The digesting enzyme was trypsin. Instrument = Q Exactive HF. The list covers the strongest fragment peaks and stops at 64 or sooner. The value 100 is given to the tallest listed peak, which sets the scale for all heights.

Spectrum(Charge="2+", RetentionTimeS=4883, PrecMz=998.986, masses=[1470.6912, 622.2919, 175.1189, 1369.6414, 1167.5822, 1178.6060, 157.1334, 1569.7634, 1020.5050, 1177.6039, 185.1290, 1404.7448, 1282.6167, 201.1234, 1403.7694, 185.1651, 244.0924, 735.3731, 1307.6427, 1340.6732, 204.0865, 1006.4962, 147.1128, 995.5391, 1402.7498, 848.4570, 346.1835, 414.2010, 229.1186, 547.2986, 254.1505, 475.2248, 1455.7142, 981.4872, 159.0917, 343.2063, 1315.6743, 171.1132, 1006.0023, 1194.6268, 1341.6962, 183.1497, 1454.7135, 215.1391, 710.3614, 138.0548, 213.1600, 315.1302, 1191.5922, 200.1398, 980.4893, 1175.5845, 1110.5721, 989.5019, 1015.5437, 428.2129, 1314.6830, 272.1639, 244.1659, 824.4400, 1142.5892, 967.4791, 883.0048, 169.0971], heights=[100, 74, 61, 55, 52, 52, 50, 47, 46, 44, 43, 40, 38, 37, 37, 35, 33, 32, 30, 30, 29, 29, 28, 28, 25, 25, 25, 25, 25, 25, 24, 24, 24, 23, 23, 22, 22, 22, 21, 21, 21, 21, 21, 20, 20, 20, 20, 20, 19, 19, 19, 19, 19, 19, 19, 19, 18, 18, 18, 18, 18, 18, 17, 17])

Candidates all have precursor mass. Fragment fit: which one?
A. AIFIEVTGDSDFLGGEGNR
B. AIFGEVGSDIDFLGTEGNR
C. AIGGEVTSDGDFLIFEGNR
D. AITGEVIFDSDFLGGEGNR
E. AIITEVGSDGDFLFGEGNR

Best fit: C
Matched b and y ions: 4 for A, 5 for B, 15 for C, 4 for D and 4 for E.

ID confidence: 99%
Ions assigned:
mz,ion
157.1334,a2
175.1189,y1
185.1290,b2
244.0924,int GGE
346.1835,y3
428.2129,b5
475.2248,y4
622.2919,y5
735.3731,y6
848.4570,y7
995.5391,y8
1110.5721,y9
1167.5822,y10
1282.6167,y11
1369.6414,y12
1470.6912,y13
1569.7634,y14